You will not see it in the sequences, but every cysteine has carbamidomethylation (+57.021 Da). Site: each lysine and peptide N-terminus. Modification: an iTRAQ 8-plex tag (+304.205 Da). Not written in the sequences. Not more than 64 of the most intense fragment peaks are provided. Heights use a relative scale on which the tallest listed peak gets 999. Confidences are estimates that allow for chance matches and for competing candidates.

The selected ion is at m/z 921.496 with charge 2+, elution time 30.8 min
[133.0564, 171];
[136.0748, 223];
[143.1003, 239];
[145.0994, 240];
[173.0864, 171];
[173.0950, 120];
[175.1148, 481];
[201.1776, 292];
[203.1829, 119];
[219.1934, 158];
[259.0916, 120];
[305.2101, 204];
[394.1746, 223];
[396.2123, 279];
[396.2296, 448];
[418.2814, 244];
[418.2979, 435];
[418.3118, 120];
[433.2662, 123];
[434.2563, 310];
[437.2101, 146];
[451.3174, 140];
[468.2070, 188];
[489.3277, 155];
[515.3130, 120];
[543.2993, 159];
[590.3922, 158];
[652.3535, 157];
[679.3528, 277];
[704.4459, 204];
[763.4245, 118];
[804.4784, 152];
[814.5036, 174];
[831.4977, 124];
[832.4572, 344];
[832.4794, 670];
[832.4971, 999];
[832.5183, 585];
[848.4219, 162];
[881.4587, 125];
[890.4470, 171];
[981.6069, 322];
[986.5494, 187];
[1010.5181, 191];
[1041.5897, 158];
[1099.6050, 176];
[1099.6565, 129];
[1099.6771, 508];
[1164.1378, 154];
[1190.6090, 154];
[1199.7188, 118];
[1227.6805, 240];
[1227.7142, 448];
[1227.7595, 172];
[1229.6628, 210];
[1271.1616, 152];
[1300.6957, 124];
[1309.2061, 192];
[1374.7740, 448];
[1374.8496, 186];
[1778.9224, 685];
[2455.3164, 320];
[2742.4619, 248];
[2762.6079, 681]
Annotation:
y4	468.2070
b1 +I	418.2979
b2 +A	489.3277
b3 +T	590.3922
b5 +NQ	832.4794
b7 +PG	986.5494
b8 +L	1099.6565
b9 +Q	1227.7142
b10 +F	1374.7740
Y immonium	136.0748
Putative IDs: {"IATNQPGLQFYTAN": "secure, 99%"}
Mods: only the fixed ones
Molecular formula: C76[13C]7H128N21[15N]O25
Calculated mass: 1840.9626 Da
Intensity explained: 19%
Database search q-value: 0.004
Measured neutral mass: 1840.977 Da

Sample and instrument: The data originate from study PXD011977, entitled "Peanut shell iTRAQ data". Taxonomy: Arachis hypogaea. Proteolytic enzyme: trypsin. What were the spectra measured on? TripleTOF 5600.